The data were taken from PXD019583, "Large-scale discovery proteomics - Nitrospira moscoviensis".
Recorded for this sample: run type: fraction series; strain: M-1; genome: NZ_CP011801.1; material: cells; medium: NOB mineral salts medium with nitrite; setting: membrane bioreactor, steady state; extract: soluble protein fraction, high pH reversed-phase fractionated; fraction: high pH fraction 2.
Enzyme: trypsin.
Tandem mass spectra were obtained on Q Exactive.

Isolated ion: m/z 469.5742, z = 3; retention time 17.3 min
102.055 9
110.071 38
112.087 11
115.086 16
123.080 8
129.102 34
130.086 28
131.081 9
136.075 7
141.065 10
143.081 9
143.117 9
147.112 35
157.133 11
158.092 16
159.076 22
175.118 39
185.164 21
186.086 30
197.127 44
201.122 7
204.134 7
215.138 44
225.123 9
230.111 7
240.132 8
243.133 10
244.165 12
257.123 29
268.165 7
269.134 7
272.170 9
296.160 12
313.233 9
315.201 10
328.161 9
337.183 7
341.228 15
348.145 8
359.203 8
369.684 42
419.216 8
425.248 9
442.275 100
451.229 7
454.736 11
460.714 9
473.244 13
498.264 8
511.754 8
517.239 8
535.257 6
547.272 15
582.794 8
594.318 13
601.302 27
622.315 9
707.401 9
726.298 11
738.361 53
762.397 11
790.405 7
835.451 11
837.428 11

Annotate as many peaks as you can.
y1+ +R = 175.12, y2+ +P = 272.17, y3+ +S = 359.20, y4+ +N = 473.24, y5+ +Q = 601.30, y6+ +H = 738.36, y6++ = 369.68, y7+ +V = 837.43, y7++ = 419.22, y8++ +A = 454.74, y9++ +N = 511.75, y10++ +A = 547.27, y11++ +A = 582.79, b2+ +EL = 243.13, y1-NH3+ = 158.09, b2-H2O+ = 225.12, b3-H2O+ = 296.16, a1+ = 102.06, a2+ = 215.14, AAN internal = 257.12, AANA internal = 328.16, Imm-H = 110.07, Imm-R-NH3 = 112.09

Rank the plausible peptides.
ELAANAVHQNSPR
Estimated confidence: 99%

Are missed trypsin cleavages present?
Zero missed sites.